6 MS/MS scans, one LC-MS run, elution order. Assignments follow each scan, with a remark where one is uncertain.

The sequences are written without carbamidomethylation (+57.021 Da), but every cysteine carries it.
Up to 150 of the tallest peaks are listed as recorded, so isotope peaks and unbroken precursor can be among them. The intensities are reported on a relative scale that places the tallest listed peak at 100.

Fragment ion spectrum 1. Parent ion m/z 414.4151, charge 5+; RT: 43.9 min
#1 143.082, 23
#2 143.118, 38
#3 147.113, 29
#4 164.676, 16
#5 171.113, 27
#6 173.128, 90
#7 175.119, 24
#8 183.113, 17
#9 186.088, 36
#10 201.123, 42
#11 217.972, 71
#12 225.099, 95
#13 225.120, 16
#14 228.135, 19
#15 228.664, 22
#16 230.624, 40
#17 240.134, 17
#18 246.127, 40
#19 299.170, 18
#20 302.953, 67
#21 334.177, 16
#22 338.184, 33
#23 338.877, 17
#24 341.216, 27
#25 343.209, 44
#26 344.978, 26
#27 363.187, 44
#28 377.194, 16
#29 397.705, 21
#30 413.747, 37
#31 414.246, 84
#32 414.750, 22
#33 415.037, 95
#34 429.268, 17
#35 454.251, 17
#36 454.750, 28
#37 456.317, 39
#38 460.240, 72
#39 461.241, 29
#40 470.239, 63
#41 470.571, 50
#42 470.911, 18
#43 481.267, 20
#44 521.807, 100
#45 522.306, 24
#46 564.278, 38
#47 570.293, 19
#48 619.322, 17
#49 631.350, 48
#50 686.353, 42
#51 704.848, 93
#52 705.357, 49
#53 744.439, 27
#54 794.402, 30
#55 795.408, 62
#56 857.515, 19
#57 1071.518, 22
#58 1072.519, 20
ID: SHILEQHPHTLDLSPSEK [90%]
PTMs: none
Matched intensity: 29%
Taxon: Homo sapiens
Precursor neutral mass: 2067.039 Da
Marked peaks: [(147.113, "y1"), (363.187, "y3"), (460.240, "y4"), (230.624, "y4++"), (225.099, "b2"), (338.184, "b3"), (704.848, "b12++"), (470.239, "b12+++"), (564.278, "PHTLD internal"), (461.241, "y4 isotope"), (470.571, "b12+++ isotope"), (705.357, "b12++ isotope")]

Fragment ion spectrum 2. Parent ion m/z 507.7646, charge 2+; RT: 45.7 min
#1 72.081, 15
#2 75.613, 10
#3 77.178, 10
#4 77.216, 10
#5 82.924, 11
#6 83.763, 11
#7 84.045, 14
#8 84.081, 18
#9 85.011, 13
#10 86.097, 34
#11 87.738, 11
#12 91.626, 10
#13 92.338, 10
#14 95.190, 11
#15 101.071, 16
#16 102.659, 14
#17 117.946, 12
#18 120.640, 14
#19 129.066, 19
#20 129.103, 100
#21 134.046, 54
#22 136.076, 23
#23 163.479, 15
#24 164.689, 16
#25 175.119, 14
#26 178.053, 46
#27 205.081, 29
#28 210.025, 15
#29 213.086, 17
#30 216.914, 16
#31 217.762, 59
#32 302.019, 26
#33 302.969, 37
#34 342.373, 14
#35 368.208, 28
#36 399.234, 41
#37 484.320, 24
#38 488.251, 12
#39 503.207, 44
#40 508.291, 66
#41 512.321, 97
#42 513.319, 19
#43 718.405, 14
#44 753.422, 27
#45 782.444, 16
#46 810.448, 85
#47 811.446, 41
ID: RLEIPSGGAD [99%]
PTMs: none
Matched intensity: 41%
Taxon: Homo sapiens
Precursor neutral mass: 1013.515 Da
Marked peaks: [(134.046, "y1"), (205.081, "y2"), (503.207, "y6"), (399.234, "b3"), (512.321, "b4"), (753.422, "b7"), (810.448, "b8"), (368.208, "b7-H2O++"), (484.320, "a4"), (84.045, "immonium E-H2O"), (86.097, "immonium L/I"), (811.446, "b8 isotope")]

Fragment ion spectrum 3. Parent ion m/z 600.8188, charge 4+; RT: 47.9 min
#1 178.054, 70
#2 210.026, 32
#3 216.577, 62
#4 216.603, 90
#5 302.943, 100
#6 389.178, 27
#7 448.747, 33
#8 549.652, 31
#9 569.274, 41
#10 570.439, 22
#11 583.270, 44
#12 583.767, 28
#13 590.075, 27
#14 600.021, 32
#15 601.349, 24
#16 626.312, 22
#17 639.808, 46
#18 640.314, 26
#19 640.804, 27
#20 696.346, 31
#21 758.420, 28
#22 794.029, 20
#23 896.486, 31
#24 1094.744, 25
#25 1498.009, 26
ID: SSRGNGHFQGHLLLPGEQIQPK [60%]
Precursor neutral mass: 2399.246 Da
Marked peaks: [(896.486, "y8"), (448.747, "y8++"), (583.270, "b11++"), (389.178, "b11+++"), (639.808, "b12++"), (696.346, "b13++"), (583.767, "b11++ isotope"), (640.314, "b12++ isotope")]

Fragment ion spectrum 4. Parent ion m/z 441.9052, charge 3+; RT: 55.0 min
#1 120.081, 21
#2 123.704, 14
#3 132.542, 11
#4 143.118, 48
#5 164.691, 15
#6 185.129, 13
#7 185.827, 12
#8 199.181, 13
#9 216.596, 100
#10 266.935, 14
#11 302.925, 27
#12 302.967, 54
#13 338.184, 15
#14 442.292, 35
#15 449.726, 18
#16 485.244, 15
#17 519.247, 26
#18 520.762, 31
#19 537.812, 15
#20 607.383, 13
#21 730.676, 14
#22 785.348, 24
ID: GLLAALEHSEQR [90%]
PTMs: none
Matched intensity: 30%
Taxon: Homo sapiens
Precursor neutral mass: 1322.694 Da
Marked peaks: [(519.247, "y4"), (785.348, "y6"), (449.726, "y7++"), (485.244, "y8++"), (520.762, "y9++"), (143.118, "a2")]

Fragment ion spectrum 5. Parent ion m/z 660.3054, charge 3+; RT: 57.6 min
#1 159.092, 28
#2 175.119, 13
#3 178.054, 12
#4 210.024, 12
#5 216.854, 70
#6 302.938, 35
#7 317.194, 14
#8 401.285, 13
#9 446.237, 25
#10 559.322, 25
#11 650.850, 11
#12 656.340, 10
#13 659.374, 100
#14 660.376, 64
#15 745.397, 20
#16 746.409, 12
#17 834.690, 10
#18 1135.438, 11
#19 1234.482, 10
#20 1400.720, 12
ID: GTEMCPKSEDVWLEAAR [90%]
PTMs: only the fixed ones
Matched intensity: 29%
Taxon: Homo sapiens
Precursor neutral mass: 1977.894 Da
Marked peaks: [(175.119, "y1"), (317.194, "y3"), (446.237, "y4"), (559.322, "y5"), (745.397, "y6"), (1400.720, "y12"), (1135.438, "b10"), (159.092, "immonium W")]

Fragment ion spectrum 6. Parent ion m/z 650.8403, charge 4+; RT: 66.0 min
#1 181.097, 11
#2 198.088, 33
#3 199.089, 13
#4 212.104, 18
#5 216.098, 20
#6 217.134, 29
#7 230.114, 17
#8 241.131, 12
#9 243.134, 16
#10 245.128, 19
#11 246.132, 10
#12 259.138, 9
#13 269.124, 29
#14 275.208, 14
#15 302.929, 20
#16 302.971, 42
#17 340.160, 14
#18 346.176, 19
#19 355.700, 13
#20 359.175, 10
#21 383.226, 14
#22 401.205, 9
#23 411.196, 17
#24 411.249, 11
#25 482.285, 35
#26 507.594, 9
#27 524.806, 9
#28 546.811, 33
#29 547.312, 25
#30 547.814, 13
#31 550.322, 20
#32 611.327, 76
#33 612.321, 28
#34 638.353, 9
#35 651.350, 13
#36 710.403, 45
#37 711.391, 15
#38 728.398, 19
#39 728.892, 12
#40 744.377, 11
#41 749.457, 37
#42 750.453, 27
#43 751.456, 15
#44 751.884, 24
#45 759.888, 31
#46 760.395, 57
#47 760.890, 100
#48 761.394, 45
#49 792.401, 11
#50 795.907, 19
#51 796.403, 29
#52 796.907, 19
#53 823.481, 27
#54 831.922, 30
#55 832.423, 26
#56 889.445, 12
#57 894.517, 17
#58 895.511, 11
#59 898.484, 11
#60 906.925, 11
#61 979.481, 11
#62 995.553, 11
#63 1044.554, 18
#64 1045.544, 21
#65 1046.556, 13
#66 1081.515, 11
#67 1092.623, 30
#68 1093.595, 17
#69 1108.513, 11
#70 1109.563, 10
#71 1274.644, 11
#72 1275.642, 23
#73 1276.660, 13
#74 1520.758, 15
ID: SALEEFSKMKEEVPTALVEAHVR [90%]
PTMs: none
Matched intensity: 23%
Taxon: Homo sapiens
Precursor neutral mass: 2599.332 Da
Marked peaks: [(411.249, "y3"), (482.285, "y4"), (611.327, "y5"), (710.403, "y6"), (355.700, "y6++"), (823.481, "y7"), (894.517, "y8"), (995.553, "y9"), (1092.623, "y10"), (546.811, "y10++"), (401.205, "b4"), (889.445, "b16++"), (547.312, "y10++ isotope"), (547.814, "y10++ 2nd isotope")]

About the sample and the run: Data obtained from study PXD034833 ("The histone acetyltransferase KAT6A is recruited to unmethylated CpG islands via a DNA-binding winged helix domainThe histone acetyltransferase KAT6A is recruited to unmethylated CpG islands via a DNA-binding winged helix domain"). Sample: Homo sapiens. Affinity purification–mass spectrometry to identify interaction partners of the histone acetyltransferase KAT6A. FLAG-HA-tagged wild-type KAT6A, a winged helix WH1 KQ-AA DNA-binding mutant and a FLAG-HA-GFP control were stably expressed in HEK293 cells and immunoprecipitated, in biological triplicates. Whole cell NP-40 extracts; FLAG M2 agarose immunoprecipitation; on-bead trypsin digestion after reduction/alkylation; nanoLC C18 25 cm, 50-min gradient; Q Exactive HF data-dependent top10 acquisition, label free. Recorded for this sample: strain: HEK293; material: cells; extract: FLAG immunoprecipitation. The protein sample was treated with trypsin for digestion. Data were collected with HCD fragmentation on Q Exactive HF.